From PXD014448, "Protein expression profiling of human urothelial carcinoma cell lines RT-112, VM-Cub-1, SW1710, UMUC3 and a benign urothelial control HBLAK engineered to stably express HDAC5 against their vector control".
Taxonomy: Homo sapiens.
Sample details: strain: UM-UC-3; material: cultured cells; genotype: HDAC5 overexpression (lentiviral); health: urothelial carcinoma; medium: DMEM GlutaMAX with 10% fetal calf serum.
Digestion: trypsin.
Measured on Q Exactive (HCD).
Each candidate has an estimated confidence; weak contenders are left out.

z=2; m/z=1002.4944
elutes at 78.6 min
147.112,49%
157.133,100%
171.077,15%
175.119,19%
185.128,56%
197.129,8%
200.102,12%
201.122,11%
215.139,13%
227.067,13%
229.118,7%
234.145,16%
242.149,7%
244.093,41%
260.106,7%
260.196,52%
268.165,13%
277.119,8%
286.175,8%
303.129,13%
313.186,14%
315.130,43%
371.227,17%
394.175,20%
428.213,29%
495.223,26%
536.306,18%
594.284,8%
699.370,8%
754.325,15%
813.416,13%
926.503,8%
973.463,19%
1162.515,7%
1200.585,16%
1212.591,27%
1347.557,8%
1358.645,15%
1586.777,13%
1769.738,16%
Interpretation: unassigned
Measured neutral mass: 2002.974 Da